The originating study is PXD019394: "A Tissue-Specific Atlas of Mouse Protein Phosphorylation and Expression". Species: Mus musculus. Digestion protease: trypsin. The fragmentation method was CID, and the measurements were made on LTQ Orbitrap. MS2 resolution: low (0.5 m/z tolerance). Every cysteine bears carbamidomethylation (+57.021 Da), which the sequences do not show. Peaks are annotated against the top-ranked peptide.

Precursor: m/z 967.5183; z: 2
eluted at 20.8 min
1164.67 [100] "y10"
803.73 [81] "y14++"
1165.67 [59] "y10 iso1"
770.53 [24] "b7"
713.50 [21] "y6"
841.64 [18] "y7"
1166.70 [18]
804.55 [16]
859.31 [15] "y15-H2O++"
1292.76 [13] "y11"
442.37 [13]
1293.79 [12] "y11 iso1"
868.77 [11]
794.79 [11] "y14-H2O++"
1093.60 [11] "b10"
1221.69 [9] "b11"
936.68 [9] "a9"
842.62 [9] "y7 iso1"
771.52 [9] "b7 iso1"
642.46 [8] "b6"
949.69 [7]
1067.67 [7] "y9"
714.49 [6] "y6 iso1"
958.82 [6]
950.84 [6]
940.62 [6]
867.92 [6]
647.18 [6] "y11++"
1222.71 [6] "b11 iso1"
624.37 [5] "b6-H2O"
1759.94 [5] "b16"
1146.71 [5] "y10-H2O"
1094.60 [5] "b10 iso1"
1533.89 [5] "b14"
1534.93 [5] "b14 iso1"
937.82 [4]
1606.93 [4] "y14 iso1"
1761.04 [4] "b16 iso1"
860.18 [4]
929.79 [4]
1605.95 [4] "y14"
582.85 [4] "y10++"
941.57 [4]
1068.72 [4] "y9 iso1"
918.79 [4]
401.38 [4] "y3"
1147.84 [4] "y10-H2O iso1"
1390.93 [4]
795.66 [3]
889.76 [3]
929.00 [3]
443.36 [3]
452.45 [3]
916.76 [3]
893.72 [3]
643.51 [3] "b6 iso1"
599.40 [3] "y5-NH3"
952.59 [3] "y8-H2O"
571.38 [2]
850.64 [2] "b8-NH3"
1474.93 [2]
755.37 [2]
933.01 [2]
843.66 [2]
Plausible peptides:
- AKEPSEKPPEKPSKPER (99%)
Modified residues: none | Calculated monoisotopic mass: 1933.0269 Da | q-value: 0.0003 | Taxon: Mus musculus | Measured neutral mass: 1933.022 Da | Order not shown by the fragments: A1-E3, P4-E6, P9-E10, P12-K14, P15-E16